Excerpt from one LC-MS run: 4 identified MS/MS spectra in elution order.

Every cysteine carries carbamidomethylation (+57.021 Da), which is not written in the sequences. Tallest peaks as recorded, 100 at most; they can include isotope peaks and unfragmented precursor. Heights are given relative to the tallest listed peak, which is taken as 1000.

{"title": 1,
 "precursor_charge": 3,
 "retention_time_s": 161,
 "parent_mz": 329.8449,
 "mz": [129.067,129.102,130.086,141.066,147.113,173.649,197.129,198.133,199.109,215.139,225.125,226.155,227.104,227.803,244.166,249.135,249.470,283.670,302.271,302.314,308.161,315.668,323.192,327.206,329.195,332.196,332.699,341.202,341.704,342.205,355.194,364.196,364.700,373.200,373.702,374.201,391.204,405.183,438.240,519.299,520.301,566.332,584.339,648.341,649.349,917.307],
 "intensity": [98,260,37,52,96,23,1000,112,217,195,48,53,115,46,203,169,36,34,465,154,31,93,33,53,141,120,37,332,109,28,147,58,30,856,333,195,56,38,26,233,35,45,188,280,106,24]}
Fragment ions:
y1-H2O	129.10
y1-NH3	130.09
y1	147.11
a2	215.14
b2-H2O	225.13
y2-H2O	226.16
y2	244.17
y6^3	249.14
y6^3 M+1	249.47
y5-H2O^2	315.67
y3-CH4SO	327.21
y6-CH4SO^2	341.20
y6-CH4SO^2 M+1	341.70
y6-CH4SO^2 M+2	342.21
y6-H2O^2	364.20
y6-H2O^2 M+1	364.70
y6^2	373.20
y6^2 M+1	373.70
y6^2 M+2	374.20
y3	391.20
internal EKM[+15.9949]	405.18
y4	519.30
y4 M+1	520.30
y5-CH4SO	584.34
y5	648.34
y5 M+1	649.35
Best candidate: ELPEKM[+15.9949]PK
Reliability: firm

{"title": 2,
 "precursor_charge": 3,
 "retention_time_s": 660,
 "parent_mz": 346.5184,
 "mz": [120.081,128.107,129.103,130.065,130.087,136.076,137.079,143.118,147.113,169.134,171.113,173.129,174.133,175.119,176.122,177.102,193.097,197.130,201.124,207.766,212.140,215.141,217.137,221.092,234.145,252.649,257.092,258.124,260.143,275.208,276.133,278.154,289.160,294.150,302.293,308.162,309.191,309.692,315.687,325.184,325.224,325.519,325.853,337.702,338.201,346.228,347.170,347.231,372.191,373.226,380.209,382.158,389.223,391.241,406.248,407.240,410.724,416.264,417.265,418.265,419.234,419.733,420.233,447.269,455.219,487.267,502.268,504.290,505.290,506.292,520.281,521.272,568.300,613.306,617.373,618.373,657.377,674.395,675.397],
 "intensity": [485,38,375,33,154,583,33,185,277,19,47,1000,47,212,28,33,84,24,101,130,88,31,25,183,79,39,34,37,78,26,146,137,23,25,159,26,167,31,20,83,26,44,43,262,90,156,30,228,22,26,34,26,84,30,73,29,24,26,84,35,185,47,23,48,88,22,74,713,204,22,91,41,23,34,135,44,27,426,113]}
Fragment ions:
y1-H2O	129.10
y1-NH3	130.09
y1	147.11
b2-CH4SO	212.14
b2-H2O	258.12
y2-H2O	260.14
b2	276.13
y2	278.15
precursor-CH4SO^3	325.18
b3-CH4SO	325.22
precursor-CH4SO^3 M+1	325.52
precursor-CH4SO^3 M+2	325.85
b3-NH3	372.19
y3-H2O	373.23
b3	389.22
y3	391.24
y7^2	455.22
y4-H2O	502.27
y4	520.28
Best candidate: KM[+15.9949]LEEIMK
Reliability: good
Likely also present: SLYGLGGSKR (3+, m/z 346.53): y1 175.12, b2 201.12, y4 447.27, y5 504.29, y6 617.37, y7 674.40

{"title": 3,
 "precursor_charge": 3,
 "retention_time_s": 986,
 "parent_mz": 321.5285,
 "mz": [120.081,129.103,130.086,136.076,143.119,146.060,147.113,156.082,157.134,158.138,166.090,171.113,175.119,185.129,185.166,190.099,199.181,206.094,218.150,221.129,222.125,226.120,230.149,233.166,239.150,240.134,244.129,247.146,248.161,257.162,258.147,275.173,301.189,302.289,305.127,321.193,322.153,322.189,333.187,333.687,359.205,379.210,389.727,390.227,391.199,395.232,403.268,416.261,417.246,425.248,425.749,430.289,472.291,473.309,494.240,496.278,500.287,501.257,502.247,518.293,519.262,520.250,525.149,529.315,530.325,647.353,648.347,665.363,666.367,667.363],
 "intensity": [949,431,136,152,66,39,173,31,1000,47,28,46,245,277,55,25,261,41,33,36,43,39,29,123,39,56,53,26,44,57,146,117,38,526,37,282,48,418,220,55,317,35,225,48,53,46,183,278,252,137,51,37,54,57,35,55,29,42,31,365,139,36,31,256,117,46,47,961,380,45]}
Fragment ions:
F immonium	120.08
y1-H2O	129.10
y1-NH3	130.09
y1	147.11
a2	157.13
a2 M+1	158.14
b2	185.13
internal DK	244.13
y2-H2O	257.16
y2-NH3	258.15
y2	275.17
y5^2	333.19
y5^2 M+1	333.69
y6^2	389.73
y6^2 M+1	390.23
internal FDK	391.20
y3	403.27
y7^2	425.25
y7^2 M+1	425.75
y4-H2O	500.29
y4	518.29
internal FDKQ	519.26
y5-H2O	647.35
y5-NH3	648.35
y5	665.36
y5 M+1	666.37
Best candidate: IALFDKQK
Reliability: firm

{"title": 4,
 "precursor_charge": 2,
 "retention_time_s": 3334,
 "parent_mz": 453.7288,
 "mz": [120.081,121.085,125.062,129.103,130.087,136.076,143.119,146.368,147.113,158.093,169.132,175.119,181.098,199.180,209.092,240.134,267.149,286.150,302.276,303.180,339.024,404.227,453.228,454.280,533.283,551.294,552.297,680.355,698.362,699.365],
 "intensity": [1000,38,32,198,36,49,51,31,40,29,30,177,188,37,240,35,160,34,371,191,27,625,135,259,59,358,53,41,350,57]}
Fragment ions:
F immonium	120.08
F immonium M+1	121.09
y1-NH3	158.09
y1	175.12
a2	181.10
b2	209.09
y2-NH3	286.15
y2	303.18
y3	404.23
y4-H2O	533.28
y4	551.29
y4 M+1	552.30
y5-H2O	680.36
y5	698.36
y5 M+1	699.37
Best candidate: [-17.0265]-QPFFTQR
Reliability: firm

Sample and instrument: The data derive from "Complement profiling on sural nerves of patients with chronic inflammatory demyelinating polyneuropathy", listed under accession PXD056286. The origin of the sample is Homo sapiens. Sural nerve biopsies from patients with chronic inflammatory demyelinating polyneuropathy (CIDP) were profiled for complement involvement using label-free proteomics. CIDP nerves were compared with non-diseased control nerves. Sample conditions: material: sural nerve. The digest was prepared with trypsin. For these measurements the instrument was Q Exactive HF and fragmentation was done by HCD.